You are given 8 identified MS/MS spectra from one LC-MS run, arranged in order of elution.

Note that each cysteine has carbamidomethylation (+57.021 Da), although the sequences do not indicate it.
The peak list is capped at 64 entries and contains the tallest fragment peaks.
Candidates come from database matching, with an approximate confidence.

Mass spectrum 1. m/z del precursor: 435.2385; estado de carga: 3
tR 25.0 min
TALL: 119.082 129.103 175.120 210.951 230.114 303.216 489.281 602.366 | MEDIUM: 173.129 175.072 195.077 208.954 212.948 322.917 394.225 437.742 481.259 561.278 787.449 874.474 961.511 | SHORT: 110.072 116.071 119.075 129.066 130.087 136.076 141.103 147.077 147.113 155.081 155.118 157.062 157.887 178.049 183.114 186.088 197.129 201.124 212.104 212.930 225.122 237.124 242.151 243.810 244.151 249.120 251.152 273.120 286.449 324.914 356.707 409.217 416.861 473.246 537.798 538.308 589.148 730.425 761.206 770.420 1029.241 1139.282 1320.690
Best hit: TQLSSGQLGEKR
Certainty: 99%
Peak labels: y1 +R = 175.120; y2 +K = 303.216; y4 +GE = 489.281; y5 +L = 602.366; y6 +Q = 730.425; y7 +G = 787.449; y7^2+ = 394.225; y8 +S = 874.474; y8^2+ = 437.742; y9 +S = 961.511; y9^2+ = 481.259; y10^2+ +L = 537.798; b2 +TQ = 230.114; y6-18^2+ = 356.707; y7-17 = 770.420; b2-18 = 212.104; int SS-28 = 147.077; int SS-18 = 157.062; int LS-28 = 173.129; int SS = 175.072; int LS-18 = 183.114; int GQ = 186.088; int LS = 201.124; int QL = 242.151; int SGQ = 273.120

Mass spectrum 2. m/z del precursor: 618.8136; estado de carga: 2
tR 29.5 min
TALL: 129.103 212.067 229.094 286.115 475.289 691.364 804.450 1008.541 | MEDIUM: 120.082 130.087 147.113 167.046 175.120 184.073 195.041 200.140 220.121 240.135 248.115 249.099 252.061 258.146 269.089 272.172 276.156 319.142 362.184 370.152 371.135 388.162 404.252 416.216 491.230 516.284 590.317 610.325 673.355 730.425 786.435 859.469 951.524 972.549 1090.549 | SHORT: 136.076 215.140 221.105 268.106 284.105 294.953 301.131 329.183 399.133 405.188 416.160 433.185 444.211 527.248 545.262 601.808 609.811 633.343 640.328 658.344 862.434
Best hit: NNGFLTDAKEK
Certainty: 90%
Peak labels: y1 +K = 147.113; y2 +E = 276.156; y3 +K = 404.252; y4 +A = 475.289; y5 +D = 590.317; y6 +T = 691.364; y7 +L = 804.450; y8 +F = 951.524; y9 +G = 1008.541; b2 +NN = 229.094; b3 +G = 286.115; b4 +F = 433.185; y1-18 = 129.103; y1-17 = 130.087; y2-18 = 258.146; y6-18 = 673.355; y7-18 = 786.435; b2-17 = 212.067; b3-18 = 268.106; b3-17 = 269.089; b4-17 = 416.160; a4 = 405.188; prec-18^2+ = 609.811; int AK = 200.140; int LT = 215.140; int NGF = 319.142; int AKE = 329.183; int TDAK = 416.216; int DAKE = 444.211; imm. F = 120.082

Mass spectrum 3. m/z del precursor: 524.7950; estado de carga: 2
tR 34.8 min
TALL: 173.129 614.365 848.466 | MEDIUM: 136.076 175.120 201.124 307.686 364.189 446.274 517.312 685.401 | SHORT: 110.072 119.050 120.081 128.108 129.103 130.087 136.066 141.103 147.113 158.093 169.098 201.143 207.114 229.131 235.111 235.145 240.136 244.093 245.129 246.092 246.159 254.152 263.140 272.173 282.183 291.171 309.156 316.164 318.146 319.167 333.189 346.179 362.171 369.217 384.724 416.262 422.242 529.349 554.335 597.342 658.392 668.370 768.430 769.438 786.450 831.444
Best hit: TVYAPALSAR
Certainty: 99%
Peak labels: y1 +R = 175.120; y2 +A = 246.159; y3 +S = 333.189; y4 +L = 446.274; y5 +A = 517.312; y6 +P = 614.365; y6^2+ = 307.686; y7 +A = 685.401; y8 +Y = 848.466; b2 +TV = 201.124; b3 +Y = 364.189; y1-17 = 158.093; y2-17 = 229.131; y3-17 = 316.164; y6-17 = 597.342; y7-17 = 668.370; y8-17 = 831.444; b3-18 = 346.179; a2 = 173.129; int AP-28 = 141.103; int AP = 169.098; int YA-28 = 207.114; int YA = 235.111; int VY-28 = 235.145; int APA = 240.136; int VY = 263.140; int PAL = 282.183; int PALS = 369.217; imm. Y = 136.076

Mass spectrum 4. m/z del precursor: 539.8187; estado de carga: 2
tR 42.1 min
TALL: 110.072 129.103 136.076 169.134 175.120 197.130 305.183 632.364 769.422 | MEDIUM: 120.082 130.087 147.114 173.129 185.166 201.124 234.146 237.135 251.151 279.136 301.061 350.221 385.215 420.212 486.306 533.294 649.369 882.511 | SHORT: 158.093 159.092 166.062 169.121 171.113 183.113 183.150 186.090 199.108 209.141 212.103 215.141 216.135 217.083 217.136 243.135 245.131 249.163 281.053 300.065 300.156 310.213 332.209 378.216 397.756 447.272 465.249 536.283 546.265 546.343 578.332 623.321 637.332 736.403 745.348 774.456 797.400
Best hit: PVIHVLDASK
Certainty: 99%
Peak labels: y1 +K = 147.114; y2 +S = 234.146; y3 +A = 305.183; y4 +D = 420.212; y5 +L = 533.294; y6 +V = 632.364; y7 +H = 769.422; y7^2+ = 385.215; y8 +I = 882.511; b2 +PV = 197.130; b3 +I = 310.213; b4 +H = 447.272; b5 +V = 546.343; b7 +LD = 774.456; y1-18 = 129.103; y1-17 = 130.087; y2-18 = 216.135; a2 = 169.134; int HV-28 = 209.141; int HV = 237.135; int IH = 251.151; int LDA = 300.156; int VIH = 350.221; int HVLD = 465.249; imm. H = 110.072

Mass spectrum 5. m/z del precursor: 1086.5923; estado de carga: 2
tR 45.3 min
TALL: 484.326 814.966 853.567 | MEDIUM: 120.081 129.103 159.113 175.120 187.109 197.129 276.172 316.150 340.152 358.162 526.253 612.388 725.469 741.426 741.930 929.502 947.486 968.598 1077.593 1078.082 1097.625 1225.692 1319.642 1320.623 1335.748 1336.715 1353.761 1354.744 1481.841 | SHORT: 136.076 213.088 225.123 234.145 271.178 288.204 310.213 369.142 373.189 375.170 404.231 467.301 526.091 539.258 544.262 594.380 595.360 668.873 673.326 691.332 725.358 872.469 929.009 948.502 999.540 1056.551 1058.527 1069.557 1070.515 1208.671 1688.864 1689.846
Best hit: SVELDFKQQEDKLQPVLR
Certainty: 99%
Peak labels: y1 +R = 175.120; y2 +L = 288.204; y4 +PV = 484.326; y5 +Q = 612.388; y6 +L = 725.469; y7 +K = 853.567; y8 +D = 968.598; y9 +E = 1097.625; y10 +Q = 1225.692; y11 +Q = 1353.761; y12 +K = 1481.841; y12^2+ = 741.426; y13^2+ +F = 814.966; y14^2+ +D = 872.469; y15^2+ +L = 929.009; b2 +SV = 187.109; b3 +E = 316.150; b5 +LD = 544.262; b6 +F = 691.332; b8 +KQ = 947.486; b14 = 1688.864; b17^2+ +PVL = 999.540; y2-17 = 271.178; y4-17 = 467.301; y5-17 = 595.360; y10-17 = 1208.671; y11-18 = 1335.748; y11-17 = 1336.715; y11-17^2+ = 668.873; b5-18 = 526.253; b6-18 = 673.326; b9-17 = 1058.527; a2 = 159.113; prec-18^2+ = 1077.593; prec-17^2+ = 1078.082; int PV = 197.129; int FK = 276.172; int PVL = 310.213; int ELD-18 = 340.152; int ELD = 358.162; int FKQ = 404.231; imm. F = 120.081; y12^2+ iso1 = 741.930

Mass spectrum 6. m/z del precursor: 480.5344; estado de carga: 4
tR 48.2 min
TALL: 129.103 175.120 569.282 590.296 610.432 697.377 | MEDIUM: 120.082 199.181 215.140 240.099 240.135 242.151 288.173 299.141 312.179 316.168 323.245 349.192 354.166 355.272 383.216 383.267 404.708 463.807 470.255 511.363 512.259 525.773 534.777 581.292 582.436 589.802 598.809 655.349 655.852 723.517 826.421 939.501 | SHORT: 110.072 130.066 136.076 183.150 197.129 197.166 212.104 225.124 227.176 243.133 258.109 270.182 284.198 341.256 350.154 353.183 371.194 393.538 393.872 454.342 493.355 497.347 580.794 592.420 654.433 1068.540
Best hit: KVLLGVIQELEKGEAHR
Certainty: 99%
Peak labels: y1 +R = 175.120; y2 +H = 312.179; y3 +A = 383.216; y4 +E = 512.259; y5 +G = 569.282; y6 +K = 697.377; y6^2+ = 349.192; y7 +E = 826.421; y8 +L = 939.501; y8^2+ = 470.255; y9 +E = 1068.540; y9^2+ = 534.777; y10^2+ +Q = 598.809; y11^2+ +I = 655.349; b3 +KVL = 341.256; b4 +L = 454.342; b5 +G = 511.363; b6 +V = 610.432; b7 +I = 723.517; y7-18^2+ = 404.708; y9-18^2+ = 525.773; y10-18^2+ = 589.802; y10-17^2+ = 590.296; b3-18 = 323.245; b5-18 = 493.355; b6-18 = 592.420; a6 = 582.436; int LL-28 = 199.181; int EL-28 = 215.140; int EL-18 = 225.124; int LL = 227.176; int QE-18 = 240.099; int IQ = 242.151; int EL = 243.133; int QE = 258.109; int LGV = 270.182; int LLG = 284.198; int IQE-18 = 353.183; int IQE = 371.194; int VLLG = 383.267; imm. H = 110.072; y11^2+ iso1 = 655.852

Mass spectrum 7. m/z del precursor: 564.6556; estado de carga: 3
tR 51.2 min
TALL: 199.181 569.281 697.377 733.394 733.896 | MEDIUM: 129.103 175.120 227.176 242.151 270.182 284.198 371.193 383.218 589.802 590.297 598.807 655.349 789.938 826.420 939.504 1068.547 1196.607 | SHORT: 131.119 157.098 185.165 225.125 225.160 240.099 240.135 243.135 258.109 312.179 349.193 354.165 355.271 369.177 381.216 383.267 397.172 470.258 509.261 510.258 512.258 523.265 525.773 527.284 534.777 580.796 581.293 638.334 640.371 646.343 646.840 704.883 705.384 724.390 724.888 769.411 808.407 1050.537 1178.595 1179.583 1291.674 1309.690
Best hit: LLGVIQELEKGEAHR
Certainty: 99%
Peak labels: y1 +R = 175.120; y2 +H = 312.179; y3 +A = 383.218; y4 +E = 512.258; y5 +G = 569.281; y6 +K = 697.377; y6^2+ = 349.193; y7 +E = 826.420; y8 +L = 939.504; y8^2+ = 470.258; y9 +E = 1068.547; y9^2+ = 534.777; y10 +Q = 1196.607; y10^2+ = 598.807; y11 +I = 1309.690; y11^2+ = 655.349; y12^2+ +V = 704.883; y13^2+ +G = 733.394; y14^2+ +L = 789.938; b2 +LL = 227.176; b3 +G = 284.198; b4 +V = 383.267; y7-18 = 808.407; y9-18 = 1050.537; y9-18^2+ = 525.773; y10-18 = 1178.595; y10-17 = 1179.583; y10-18^2+ = 589.802; y10-17^2+ = 590.297; y11-18 = 1291.674; y11-18^2+ = 646.343; y11-17^2+ = 646.840; y13-18^2+ = 724.390; y13-17^2+ = 724.888; a2 = 199.181; a4 = 355.271; int GV-28 = 129.103; int GV = 157.098; int EL-18 = 225.125; int QE-18 = 240.099; int IQ = 242.151; int EL = 243.135; int QE = 258.109; int LGV = 270.182; int IQE = 371.193; y12^2+ iso1 = 705.384; y13^2+ iso1 = 733.896

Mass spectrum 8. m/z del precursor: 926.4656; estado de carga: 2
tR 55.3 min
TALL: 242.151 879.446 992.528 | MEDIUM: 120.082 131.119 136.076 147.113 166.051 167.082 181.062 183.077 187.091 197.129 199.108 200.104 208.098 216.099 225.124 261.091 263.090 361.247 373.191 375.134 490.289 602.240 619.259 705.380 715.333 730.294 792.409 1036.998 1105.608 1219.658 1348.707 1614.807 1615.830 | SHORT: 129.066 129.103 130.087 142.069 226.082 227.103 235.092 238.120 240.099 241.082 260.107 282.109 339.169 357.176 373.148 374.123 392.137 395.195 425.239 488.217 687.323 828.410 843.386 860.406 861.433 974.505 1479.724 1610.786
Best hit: LQMMENLISSSQETIK
Certainty: 99%
Peak labels: y1 +K = 147.113; y3 +TI = 361.247; y4 +E = 490.289; y6 +SQ = 705.380; y7 +S = 792.409; y8 +S = 879.446; y9 +I = 992.528; y10 +L = 1105.608; y11 +N = 1219.658; y12 +E = 1348.707; y14 +MM = 1610.786; b2 +LQ = 242.151; b3 +M = 373.191; b7 = 860.406; y1-18 = 129.103; y1-17 = 130.087; y8-18 = 861.433; b2-17 = 225.124; b6-17 = 730.294; b7-17 = 843.386; int SQ = 216.099; int MM-28 = 235.092; int QM = 260.107; int ME = 261.091; int MM = 263.090; int ENL-18 = 339.169; int ENL = 357.176; int MEN = 375.134; int MENL = 488.217

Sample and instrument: Species: Homo sapiens. Acquired with HCD fragmentation.